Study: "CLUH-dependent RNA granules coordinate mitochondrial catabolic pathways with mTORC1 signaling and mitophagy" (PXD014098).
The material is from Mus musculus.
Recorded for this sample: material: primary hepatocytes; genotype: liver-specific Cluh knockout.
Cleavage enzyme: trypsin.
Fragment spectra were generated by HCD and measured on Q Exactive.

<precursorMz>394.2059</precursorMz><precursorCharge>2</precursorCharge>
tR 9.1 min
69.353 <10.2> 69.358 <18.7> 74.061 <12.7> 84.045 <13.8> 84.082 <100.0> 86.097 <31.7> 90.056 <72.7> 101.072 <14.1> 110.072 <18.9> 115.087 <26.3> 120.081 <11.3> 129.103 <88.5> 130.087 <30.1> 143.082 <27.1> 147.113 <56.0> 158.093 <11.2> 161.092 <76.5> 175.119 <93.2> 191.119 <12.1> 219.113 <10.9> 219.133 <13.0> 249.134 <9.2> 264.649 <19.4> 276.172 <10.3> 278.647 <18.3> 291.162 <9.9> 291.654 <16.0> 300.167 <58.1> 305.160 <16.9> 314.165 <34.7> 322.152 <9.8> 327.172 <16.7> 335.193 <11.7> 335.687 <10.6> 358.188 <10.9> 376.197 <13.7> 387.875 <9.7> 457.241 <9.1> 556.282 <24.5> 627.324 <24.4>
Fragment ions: 90.06 -> y1+ +A, 161.09 -> y2+ +A, 143.08 -> b2+ +AA, 556.28 -> b5+ +RQE, 278.65 -> b5++, 627.32 -> b6+ +A, 314.17 -> b6++, 305.16 -> b6-H2O++, 115.09 -> a2+, 84.05 -> Imm-E-H2O, 101.07 -> Imm-Q
Proposed sequence: AARQEAAA
How sure: 0.90
Calculated monoisotopic mass: 786.3984 Da | Precursor mass error: -1.5 ppm | Intensity explained: 32% | Cleavages seen: 4 of 7 | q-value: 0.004 | Source protein: NADH dehydrogenase [ubiquinone] 1 beta subcomplex subunit 10 (Ndufb10, Q9DCS9)